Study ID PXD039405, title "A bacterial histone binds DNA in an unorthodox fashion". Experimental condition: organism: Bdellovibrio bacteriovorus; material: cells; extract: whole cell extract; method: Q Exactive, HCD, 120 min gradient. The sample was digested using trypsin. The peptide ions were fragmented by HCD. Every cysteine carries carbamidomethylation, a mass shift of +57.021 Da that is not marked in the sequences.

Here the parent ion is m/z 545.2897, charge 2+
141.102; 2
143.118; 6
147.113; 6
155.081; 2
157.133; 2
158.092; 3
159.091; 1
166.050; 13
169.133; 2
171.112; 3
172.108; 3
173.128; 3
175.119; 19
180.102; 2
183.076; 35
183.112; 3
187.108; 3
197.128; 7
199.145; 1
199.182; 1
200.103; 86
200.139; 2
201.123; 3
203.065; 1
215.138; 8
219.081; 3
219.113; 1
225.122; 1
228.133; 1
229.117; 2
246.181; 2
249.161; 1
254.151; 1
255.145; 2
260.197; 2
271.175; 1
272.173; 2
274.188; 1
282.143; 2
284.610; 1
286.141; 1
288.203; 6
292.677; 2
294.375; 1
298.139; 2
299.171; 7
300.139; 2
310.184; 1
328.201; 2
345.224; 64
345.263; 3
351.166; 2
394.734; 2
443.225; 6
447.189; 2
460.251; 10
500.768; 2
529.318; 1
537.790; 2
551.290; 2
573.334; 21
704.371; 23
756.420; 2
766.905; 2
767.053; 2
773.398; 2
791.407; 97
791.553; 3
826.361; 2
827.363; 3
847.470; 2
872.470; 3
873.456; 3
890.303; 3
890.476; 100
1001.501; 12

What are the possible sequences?
- AQVSMLDGIR 99%

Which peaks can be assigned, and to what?
175.119 -> y1, 288.203 -> y2, 345.224 -> y3, 460.251 -> y4, 573.334 -> y5, 704.371 -> y6, 791.407 -> y7, 890.476 -> y8, 200.103 -> b2, 299.171 -> b3, 158.092 -> y1-NH3, 328.201 -> y3-NH3, 443.225 -> y4-NH3, 773.398 -> y7-H2O, 872.470 -> y8-H2O, 873.456 -> y8-NH3, 1001.501 -> y9-NH3, 500.768 -> y9-H2O(2+), 183.076 -> b2-NH3, 282.143 -> b3-NH3, 172.108 -> a2, 271.175 -> a3, 143.118 -> int GI-CO, 171.112 -> int GI, 187.108 -> int VS, 200.139 -> int QV-CO, 201.123 -> int LD-CO, 219.081 -> int SM, 228.133 -> int QV, 229.117 -> int LD, 286.141 -> int LDG, 447.189 -> int SMLD

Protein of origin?
Ribosome-recycling factor (frr, P61302, Bdellovibrio bacteriovorus), residues 33 to 42.

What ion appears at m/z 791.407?
That's y7 at m/z 791.407, in other words the last 7 residues (SMLDGIR), charge 1+.